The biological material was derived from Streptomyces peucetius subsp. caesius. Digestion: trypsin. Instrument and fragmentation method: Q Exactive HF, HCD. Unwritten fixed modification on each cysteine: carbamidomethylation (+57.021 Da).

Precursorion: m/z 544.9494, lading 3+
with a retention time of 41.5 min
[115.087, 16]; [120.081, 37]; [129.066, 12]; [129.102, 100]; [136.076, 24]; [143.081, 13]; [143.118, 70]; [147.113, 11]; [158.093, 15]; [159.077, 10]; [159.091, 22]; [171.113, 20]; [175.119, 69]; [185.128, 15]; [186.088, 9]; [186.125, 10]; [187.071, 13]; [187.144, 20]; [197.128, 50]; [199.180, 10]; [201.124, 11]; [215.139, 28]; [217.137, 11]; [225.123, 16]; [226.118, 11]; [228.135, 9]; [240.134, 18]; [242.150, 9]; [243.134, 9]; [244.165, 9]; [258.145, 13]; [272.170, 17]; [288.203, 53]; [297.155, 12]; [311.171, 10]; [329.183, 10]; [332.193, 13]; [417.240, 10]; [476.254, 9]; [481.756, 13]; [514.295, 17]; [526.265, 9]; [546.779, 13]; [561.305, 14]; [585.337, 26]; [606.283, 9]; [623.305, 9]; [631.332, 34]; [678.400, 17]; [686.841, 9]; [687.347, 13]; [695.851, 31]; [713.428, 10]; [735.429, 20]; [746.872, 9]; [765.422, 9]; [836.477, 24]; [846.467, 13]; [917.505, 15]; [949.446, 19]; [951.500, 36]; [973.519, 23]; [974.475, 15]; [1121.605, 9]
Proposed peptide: ELEGLEERYPELR
Chance of being right: 99%
Modifications: none
Molecular formula: C71H113N19O25
Monoisotopic mass: 1631.8155 Da
Matched intensity: 27%
Bond coverage: 6 of 12
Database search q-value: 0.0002
Neutral mass: 1631.826 Da
Residues the ladder does not order: E1-L2, G4-E6, E7-Y9, P10-E11
Peak labels:
175.119 y1+
288.203 y2+
631.332 y10++
695.851 y11++
215.139 a2+
136.076 imm Y
514.295 y4+
225.123 b2-H2O+
158.093 y1-NH3+
687.347 y11-H2O++ 13C
481.756 y7++
686.841 y11-H2O++
243.134 b2+